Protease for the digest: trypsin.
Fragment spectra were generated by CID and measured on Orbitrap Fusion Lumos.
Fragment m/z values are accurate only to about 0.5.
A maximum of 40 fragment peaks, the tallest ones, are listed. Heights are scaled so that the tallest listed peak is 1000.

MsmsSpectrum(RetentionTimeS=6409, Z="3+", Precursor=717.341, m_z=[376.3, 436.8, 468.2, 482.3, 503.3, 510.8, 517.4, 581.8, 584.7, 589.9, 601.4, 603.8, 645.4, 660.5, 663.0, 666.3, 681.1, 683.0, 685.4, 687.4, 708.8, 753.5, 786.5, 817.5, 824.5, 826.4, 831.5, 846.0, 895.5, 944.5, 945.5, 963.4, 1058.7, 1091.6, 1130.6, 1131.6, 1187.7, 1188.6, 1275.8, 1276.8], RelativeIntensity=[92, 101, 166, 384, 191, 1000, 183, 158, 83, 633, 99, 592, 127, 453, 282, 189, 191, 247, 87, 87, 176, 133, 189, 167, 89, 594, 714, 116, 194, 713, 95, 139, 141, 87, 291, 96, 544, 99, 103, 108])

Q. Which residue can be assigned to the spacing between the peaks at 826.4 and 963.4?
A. The interval measures 137.0 and matches histidine (H), residue mass 137.1.

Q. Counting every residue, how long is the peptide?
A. Residues: 16.

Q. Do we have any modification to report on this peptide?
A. Yes, it bears a TMT 6/10/11-plex tag on the N-terminus and carbamidomethylation on C5.

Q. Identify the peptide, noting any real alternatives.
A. [TMT6plex]-SGEYC[Carbamidomethyl]HGWLDAQGVWR
Estimated confidence: confident

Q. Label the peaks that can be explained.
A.
m/z 517.4: y4
m/z 645.4: y5 +Q
m/z 831.5: y7 +DA
m/z 944.5: y8 +L
m/z 1130.6: y9 +W
m/z 1187.7: y10 +G
m/z 663.0: y11 2+ +H
m/z 824.5: y13 2+ +YC[Carbamidomethyl]
m/z 503.3: b3 +[TMT6plex]-SGE
m/z 666.3: b4 +Y
m/z 826.4: b5 +C[Carbamidomethyl]
m/z 963.4: b6 +H
m/z 482.3: b6 2+
m/z 510.8: b7 2+ +G
m/z 603.8: b8 2+ +W
m/z 660.5: b9 2+ +L
m/z 753.5: b11 2+ +DA
m/z 817.5: b12 2+ +Q
m/z 846.0: b13 2+ +G
m/z 895.5: b14 2+ +V
m/z 1131.6: y9 13C
m/z 1188.6: y10 13C

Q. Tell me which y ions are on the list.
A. y4, y5, y7, y8, y9, y10, y11 and y13.

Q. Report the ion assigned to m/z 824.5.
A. You are looking at y13 2+ at m/z 824.5, which corresponds to the last 13 residues (YCHGWLDAQGVWR), charge 2+.